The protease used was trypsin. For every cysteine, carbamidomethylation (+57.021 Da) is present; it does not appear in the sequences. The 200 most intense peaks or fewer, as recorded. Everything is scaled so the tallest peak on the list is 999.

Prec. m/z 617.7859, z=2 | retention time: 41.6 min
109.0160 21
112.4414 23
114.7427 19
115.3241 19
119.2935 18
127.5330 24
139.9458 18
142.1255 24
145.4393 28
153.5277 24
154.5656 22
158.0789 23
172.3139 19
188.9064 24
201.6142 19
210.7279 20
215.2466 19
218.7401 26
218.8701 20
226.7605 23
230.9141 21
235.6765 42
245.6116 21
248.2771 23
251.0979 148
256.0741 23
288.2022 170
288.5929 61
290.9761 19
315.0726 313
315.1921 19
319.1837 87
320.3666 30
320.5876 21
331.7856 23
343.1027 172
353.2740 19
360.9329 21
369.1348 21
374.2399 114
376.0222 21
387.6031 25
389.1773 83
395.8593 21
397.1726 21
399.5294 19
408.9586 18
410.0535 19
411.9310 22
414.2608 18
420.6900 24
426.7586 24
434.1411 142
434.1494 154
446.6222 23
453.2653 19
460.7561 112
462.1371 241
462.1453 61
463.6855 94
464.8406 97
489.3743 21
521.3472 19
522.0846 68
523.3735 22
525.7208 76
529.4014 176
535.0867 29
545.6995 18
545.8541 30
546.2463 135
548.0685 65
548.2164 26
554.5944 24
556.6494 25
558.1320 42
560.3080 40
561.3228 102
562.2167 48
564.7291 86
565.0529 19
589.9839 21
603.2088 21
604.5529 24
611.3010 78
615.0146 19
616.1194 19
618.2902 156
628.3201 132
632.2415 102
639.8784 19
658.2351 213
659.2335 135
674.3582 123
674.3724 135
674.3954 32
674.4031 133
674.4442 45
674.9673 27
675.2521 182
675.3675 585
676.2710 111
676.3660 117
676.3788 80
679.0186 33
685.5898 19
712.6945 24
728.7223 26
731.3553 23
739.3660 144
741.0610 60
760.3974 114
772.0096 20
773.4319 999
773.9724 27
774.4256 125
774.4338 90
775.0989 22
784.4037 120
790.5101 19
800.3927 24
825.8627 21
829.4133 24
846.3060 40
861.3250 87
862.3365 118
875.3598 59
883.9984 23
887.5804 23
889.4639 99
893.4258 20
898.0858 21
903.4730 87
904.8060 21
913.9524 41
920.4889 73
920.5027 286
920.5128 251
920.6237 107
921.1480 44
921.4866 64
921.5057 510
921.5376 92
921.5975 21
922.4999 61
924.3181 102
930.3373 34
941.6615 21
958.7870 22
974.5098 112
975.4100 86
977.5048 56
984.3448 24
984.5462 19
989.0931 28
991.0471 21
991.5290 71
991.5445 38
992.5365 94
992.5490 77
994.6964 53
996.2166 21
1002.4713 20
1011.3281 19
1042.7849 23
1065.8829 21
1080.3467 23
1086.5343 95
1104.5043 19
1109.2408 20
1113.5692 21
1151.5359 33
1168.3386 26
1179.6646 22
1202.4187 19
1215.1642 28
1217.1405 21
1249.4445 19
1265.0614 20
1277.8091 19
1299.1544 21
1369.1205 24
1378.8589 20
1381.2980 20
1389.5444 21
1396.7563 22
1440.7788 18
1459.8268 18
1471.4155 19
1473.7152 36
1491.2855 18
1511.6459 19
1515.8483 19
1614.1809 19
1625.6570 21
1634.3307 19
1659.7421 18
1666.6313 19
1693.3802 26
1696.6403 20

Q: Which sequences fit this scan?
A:
  Y[Phospho]AFVNWINK (prob. 0.99)

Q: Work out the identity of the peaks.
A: {"315.0726": "b2", "374.2399": "y3", "434.1494": "a3", "460.7561": "y7 2+", "462.1453": "b3", "560.3080": "y4", "658.2351": "b5-NH3", "659.2335": "b5-NH3 isotope", "674.3582": "y5", "675.2521": "b5", "773.4319": "y6", "774.4338": "y6 isotope", "861.3250": "b6", "903.4730": "y7-NH3", "920.5027": "y7", "974.5098": "y8-NH3", "991.5290": "y8"}

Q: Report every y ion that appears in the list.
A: y3, y4, y5, y6, y7 and y8.

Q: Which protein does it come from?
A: Plastin-2 (LCP1, P13796), residues 124 to 132 (not unique: other genes encoding it, 1).